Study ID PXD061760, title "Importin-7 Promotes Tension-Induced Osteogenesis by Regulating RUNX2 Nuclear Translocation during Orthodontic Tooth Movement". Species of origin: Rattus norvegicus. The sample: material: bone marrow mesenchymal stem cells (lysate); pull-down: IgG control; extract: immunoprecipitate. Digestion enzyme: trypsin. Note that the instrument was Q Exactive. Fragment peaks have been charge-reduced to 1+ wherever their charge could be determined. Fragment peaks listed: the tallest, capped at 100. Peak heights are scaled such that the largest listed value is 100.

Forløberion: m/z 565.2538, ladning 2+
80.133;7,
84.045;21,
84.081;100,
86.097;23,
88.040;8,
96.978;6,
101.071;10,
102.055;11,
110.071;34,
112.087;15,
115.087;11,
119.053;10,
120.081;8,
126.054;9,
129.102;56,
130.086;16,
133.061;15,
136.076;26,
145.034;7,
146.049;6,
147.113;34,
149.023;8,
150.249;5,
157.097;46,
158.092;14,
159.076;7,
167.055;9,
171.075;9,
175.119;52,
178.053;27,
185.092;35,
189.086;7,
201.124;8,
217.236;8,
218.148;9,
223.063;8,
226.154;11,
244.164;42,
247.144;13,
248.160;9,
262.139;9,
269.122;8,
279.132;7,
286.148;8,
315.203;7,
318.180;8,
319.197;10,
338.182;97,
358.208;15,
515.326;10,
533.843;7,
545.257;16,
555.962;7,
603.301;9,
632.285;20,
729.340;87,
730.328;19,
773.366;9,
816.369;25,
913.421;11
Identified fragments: y1 +K at 147.113; y2 +D at 262.139; y5 +GPE at 545.257; y6 +S at 632.285; y7 +P at 729.340; y8 +S at 816.369; y9 +P at 913.421; y1-18 at 129.102; y1-17 at 130.086; a1 at 102.055; a2 at 189.086; E-18 immonium at 84.045; K-17 immonium at 84.081; D immonium at 88.040
Ranked matches: {"ESPSPSGPEDK": "99%"}
Elemental formula: C46H72N12O21
Theoretical neutral mass: 1128.4935 Da
Precursor mass error: -0.4 ppm
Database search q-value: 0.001
From protein: MAP7 domain-containing protein 1 (Map7d1, A0A8I5ZM56)
Position in protein: 516-526